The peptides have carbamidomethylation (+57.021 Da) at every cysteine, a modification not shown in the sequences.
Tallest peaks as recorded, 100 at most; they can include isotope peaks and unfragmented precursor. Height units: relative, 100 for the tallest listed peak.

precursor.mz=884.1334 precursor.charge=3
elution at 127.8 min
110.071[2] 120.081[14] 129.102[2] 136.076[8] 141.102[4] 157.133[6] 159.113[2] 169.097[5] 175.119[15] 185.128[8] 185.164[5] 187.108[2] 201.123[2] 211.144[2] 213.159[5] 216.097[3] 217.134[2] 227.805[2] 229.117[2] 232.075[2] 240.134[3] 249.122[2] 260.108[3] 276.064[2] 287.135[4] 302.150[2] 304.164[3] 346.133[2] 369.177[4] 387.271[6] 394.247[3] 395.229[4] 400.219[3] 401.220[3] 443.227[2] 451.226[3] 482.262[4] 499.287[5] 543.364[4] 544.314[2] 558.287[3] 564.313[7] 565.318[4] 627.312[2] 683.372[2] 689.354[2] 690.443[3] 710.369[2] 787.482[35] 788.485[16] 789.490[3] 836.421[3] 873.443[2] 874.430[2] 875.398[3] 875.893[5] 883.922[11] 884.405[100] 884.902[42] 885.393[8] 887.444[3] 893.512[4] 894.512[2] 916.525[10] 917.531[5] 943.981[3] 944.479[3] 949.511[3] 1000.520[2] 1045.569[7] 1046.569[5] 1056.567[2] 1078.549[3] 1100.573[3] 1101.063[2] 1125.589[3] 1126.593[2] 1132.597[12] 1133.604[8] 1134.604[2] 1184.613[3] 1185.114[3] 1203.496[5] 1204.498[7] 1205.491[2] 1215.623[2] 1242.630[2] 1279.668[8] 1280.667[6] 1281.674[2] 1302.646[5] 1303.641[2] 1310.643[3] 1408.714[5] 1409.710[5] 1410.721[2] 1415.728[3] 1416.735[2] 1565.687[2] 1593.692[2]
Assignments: 175.119 = y1+; 387.271 = y3+; 543.364 = y5+; 787.482 = y7+; 394.247 = y7++; 916.525 = y8+; 1045.569 = y9+; 1132.597 = y10+; 1279.668 = y11+; 1408.714 = y12+; 213.159 = b2+; 499.287 = b5+; 683.372 = b7+; 893.512 = b9+; 1056.567 = b10+; 558.287 = y10-NH3++; 482.262 = b5-NH3+; 1125.589 = b11-H2O+; 185.164 = a2+; 141.102 = int AP-CO; 159.113 = int SV-CO; 169.097 = int AP; 187.108 = int SV; 201.123 = int LS; 211.144 = int PL; 216.097 = int SQ; 229.117 = int VE; 287.135 = int SQA; 302.150 = int PFG; 304.164 = int FGV; 395.229 = int PSPL; 400.219 = int LSQA; 401.220 = int PFGV; 689.354 = int PLYSVE; 120.081 = imm(F); 136.076 = imm(Y); 788.485 = y7+ isotope; 789.490 = y7+ 2nd isotope; 894.512 = b9+ isotope; 917.531 = y8+ isotope; 1046.569 = y9+ isotope; 1126.593 = b11-H2O+ isotope; 1133.604 = y10+ isotope; 1134.604 = y10+ 2nd isotope; 1280.667 = y11+ isotope; 1281.674 = y11+ 2nd isotope; 1409.710 = y12+ isotope; 1410.721 = y12+ 2nd isotope
Peptide call: VLSQAPSPLYSVEFSEEPFGVIVR
Assignment confidence: very high
Modifications: none
Molecular formula: C123H188N28O37
Monoisotopic mass: 2649.3690 Da
Intensity explained: 46%
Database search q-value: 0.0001
Taxon: Mus musculus
Neutral mass: 2649.378 Da
Residues whose order the peaks leave open: V1-L2, S3-A5, P6-S7, P8-L9, S11-V12, P18-F19, G20-V21, I22-V23

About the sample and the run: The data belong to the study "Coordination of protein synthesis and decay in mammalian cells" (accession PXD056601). The sample comes from Mus musculus. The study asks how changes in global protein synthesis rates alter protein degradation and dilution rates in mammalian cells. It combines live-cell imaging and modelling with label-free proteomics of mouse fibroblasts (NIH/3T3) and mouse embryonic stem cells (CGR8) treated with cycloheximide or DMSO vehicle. FASP digestion (TCEP reduction, iodoacetamide alkylation, trypsin/LysC), C18 StageTip desalting; nanoLC on 50 cm C18 column, 150 min gradient, Orbitrap Exploris 480, data-dependent HCD acquisition, label-free quantification. Proteins were digested with trypsin. Fragmentation by HCD; spectra measured on Orbitrap Exploris 480.